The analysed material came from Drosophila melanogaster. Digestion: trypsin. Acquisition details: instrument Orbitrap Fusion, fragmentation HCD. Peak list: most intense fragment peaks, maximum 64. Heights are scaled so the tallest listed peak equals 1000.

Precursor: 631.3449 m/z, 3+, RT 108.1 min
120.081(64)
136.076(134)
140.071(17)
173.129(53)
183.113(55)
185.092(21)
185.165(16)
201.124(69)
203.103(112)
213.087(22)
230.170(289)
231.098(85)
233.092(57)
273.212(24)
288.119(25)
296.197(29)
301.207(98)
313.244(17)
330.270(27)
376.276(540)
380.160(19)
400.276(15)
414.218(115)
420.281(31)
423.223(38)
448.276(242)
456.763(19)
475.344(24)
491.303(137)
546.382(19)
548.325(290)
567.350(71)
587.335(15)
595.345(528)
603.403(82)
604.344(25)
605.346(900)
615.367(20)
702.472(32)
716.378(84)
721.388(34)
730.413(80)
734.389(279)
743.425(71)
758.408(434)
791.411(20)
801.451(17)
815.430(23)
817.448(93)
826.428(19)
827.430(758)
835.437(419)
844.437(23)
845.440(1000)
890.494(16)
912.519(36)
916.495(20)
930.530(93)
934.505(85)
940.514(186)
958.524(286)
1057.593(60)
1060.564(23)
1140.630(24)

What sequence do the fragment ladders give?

Precursor neutral mass is 1891.013 Da (m/z 631.3449, charge state 3+).

y ions: C-terminus first, starting mass water plus a proton (19.018):
y1 376.276: +357.258 = K(+229.16)
y2 491.303: +115.027 = D
y3 548.325: +57.022 = G
y4 605.346: +57.021 = G
y5 734.389: +129.043 = E
y6 835.437: +101.048 = T
y7 934.505: +99.068 = V
How far from the last y ion to MH+? 957.52 = a gap that this step does not resolve

b ions, from the N-terminus, starting at a proton (1.007):
b1 301.207: +300.200 = A with the terminal +229.16
b2 448.276: +147.069 = F
b3 595.345: +147.069 = F
b4 758.408: +163.063 = Y
b5 845.440: +87.032 = S
b6 958.524: +113.084 = L/I
b7 1057.593: +99.069 = V

Answer: the peptide is (tmt)-AFFYSIVTEGGDK(tmt), with calculated mass 1891.013 Da. These steps cannot tell L from I.

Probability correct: 99%
Interpreted peaks: b5+ 845.44 | y4+ 605.35 | b5-H2O+ 827.43 | y1+ 376.28 | b3+ 595.35 | b4+ 758.41 | y6+ 835.44 | y3+ 548.33 | cleaved tag 230.17 | b6+ 958.52 | y5+ 734.39 | b2+ 448.28 | b6-H2O+ 940.51 | y2+ 491.30 | imm. Y 136.08 | int. TE-CO 203.10 | b1+ 301.21 | a5+ 817.45 | a6+ 930.53 | y7+ 934.51 | int. TE 231.10 | y5-H2O+ 716.38 | a4+ 730.41 | a3+ 567.35 | int. SI 201.12 | imm. F 120.08 | b7+ 1057.59 | int. SI-H2O 183.11 | int. SI-CO 173.13 | a2+ 420.28 | int. TEG 288.12 | b8-H2O+ 1140.63 | a1+ 273.21 | int. TE-H2O 213.09 | y7-H2O+ 916.50 | y4-H2O+ 587.34